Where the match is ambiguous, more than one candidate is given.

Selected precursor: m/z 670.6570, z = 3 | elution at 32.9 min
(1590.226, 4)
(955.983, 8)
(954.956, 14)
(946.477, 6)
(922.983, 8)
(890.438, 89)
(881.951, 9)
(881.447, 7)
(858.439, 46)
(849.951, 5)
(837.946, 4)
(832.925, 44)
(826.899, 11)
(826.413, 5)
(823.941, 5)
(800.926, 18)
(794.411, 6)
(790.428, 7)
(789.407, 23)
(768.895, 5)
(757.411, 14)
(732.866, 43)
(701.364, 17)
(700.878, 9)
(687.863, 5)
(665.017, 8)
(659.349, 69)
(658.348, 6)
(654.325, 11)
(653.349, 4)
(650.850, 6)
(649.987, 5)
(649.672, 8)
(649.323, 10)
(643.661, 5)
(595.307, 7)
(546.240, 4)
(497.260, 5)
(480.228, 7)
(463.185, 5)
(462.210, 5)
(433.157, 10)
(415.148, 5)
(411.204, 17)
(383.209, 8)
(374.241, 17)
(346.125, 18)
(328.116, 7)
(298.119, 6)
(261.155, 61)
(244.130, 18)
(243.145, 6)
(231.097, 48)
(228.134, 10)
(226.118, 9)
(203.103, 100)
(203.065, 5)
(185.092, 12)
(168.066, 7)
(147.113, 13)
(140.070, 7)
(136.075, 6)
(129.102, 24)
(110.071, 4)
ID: TEDSLM(+15.99)PEEEFLRRNK - 98%
Mods: oxidation on M6 | Matched intensity: 70% | Source protein: Splicing factor 3A subunit 1 (SF3A1, Q15459) | Protein positions: 687-702
Peak assignments: 147.113: y(1), 261.155: y(2), 659.349: y(10)^2, 732.866: y(11)^2, 789.407: y(12)^2, 832.925: y(13)^2, 890.438: y(14)^2, 954.956: y(15)^2, 231.097: b(2), 346.125: b(3), 433.157: b(4), 546.240: b(5), 129.102: y(1)-H2O, 243.145: y(2)-H2O, 244.130: y(2)-NH3, 757.411: y(12)-CH4SO^2, 800.926: y(13)-CH4SO^2, 858.439: y(14)-CH4SO^2, 328.116: b(3)-H2O, 415.148: b(4)-H2O, 203.103: a(2), 649.323: p-CH4SO^3, 203.065: internal-DS, 463.185: internal-DSLM(+15.99)

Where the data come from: Sample source (organism): Homo sapiens. Proteins were proteolysed with trypsin. Precursors were fragmented using HCD.